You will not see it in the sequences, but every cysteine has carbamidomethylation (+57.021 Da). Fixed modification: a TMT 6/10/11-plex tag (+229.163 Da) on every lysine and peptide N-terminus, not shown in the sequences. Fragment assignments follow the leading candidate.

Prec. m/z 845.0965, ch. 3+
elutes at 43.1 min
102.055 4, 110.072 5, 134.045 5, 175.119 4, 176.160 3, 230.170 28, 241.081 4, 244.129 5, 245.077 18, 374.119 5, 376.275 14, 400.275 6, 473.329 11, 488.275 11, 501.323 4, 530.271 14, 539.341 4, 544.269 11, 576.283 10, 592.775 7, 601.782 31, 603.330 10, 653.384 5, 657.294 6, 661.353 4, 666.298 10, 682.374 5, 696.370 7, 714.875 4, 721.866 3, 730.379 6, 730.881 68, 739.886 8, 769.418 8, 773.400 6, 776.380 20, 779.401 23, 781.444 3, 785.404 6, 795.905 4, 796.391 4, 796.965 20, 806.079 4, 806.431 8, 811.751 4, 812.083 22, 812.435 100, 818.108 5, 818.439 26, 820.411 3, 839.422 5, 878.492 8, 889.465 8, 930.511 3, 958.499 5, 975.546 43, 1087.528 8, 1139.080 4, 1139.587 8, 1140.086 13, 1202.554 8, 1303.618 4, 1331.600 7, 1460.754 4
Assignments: 230.170 is cleaved tag, 376.275 is y1, 488.275 is y6++, 539.341 is y2, 576.283 is b4, 603.330 is b8++, 653.384 is y3, 696.370 is b9++, 730.881 is b10-H3PO4++, 779.401 is b11-H3PO4++, 781.444 is y4, 812.435 is precursor-H3PO4+++, 839.422 is precursor-NH3+++, 878.492 is y5, 930.511 is y12-H3PO4++, 975.546 is y6, 1460.754 is b10-H3PO4
Peptide candidates: {"GSSDNASKWS[Phospho]PPQNYK": "99%"}
Calculated monoisotopic mass: 2532.2619 Da
Explained intensity: 47%
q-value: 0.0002
From protein: Abscission/NoCut checkpoint regulator (Zfyve19, Q9DAZ9)
Observed mass: 2532.268 Da
Residues the ladder does not order: G1-D4, N5-K8

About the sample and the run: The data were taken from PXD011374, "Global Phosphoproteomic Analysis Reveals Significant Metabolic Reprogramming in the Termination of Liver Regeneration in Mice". The sample under study is from Mus musculus. Experimental condition: material: liver; extract: phosphopeptides (IMAC enrichment). Enzyme used for proteolysis: trypsin. Fragmentation was carried out by HCD, with Q Exactive Plus as the instrument.